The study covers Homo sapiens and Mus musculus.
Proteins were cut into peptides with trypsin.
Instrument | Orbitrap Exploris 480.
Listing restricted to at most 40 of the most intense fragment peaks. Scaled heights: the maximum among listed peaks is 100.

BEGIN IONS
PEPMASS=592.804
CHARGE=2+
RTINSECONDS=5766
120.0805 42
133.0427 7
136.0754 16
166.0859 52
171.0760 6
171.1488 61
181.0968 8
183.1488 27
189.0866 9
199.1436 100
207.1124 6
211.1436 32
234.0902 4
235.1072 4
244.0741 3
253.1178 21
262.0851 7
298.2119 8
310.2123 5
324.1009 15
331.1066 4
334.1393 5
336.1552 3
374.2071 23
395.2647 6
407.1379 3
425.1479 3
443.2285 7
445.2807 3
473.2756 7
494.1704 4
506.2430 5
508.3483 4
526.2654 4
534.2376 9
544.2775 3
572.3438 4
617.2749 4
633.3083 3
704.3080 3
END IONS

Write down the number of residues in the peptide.
10 residues.

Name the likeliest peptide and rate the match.
1. VVVPIYC[+57.0215]TSF: 0.99

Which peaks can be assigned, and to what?
mz,ion
120.0805,imm. F
133.0427,imm. C(cam)
136.0754,imm. Y
166.0859,y1+
171.0760,internal TS-H2O
171.1488,a2+
183.1488,internal PI-CO
189.0866,internal TS
199.1436,b2+
211.1436,internal PI
234.0902,internal C[+57.0215]T-CO
235.1072,y2-H2O+
244.0741,internal C[+57.0215]T-H2O
253.1178,y2+
262.0851,internal C[+57.0215]T
298.2119,b3+
310.2123,internal VPI
324.1009,internal YC[+57.0215]
336.1552,y3-H2O+
374.2071,internal PIY
395.2647,b4+
407.1379,internal YC[+57.0215]T-H2O
425.1479,internal YC[+57.0215]T
473.2756,internal VPIY
508.3483,b5+
534.2376,internal PIYC[+57.0215]

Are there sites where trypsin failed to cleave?
None.